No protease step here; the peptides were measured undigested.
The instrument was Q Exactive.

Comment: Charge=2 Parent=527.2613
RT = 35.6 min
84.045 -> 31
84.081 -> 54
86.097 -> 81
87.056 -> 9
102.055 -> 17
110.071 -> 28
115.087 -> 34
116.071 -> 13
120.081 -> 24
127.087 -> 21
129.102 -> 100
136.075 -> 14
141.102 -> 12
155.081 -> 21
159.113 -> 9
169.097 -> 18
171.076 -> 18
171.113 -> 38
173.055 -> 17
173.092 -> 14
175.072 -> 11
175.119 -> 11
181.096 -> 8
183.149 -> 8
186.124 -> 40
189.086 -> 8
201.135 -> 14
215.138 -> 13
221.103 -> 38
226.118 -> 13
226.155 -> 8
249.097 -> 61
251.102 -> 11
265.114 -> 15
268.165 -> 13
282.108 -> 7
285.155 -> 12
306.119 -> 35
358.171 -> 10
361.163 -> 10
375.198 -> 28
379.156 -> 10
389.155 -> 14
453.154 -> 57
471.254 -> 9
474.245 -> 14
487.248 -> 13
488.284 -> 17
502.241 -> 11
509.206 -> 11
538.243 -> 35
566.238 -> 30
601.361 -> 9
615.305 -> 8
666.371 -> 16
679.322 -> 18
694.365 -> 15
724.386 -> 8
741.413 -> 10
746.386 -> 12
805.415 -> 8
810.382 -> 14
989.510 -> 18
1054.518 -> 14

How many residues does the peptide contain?
It contains 10 residues.

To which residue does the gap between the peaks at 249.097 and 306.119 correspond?
It works out to 57.022, which fits glycine (G) (residue mass 57.021).

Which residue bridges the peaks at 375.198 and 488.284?
The spacing comes out at 113.086. That corresponds to leucine or isoleucine (L/I), residue mass 113.084.

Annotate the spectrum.
y4 375.198
y5 +L 488.284
y6 +I 601.361
y8 +GM(ox) 805.415
b2 +(pyro)-QH 249.097
b3 +G 306.119
b4 +M(ox) 453.154
b5 +I 566.238
b6 +L 679.322
y2-NH3 173.055
y4-NH3 358.171
y5-NH3 471.254
b4-CH4SO 389.155
b5-CH4SO 502.241
a1 84.045
a2 221.103
a5 538.243
imm. K-NH3 84.081
imm. L/I 86.097
imm. N 87.056
imm. H 110.071

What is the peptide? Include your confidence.
1. (pyro)-QHGM(ox)ILGKGN	almost certain, 99%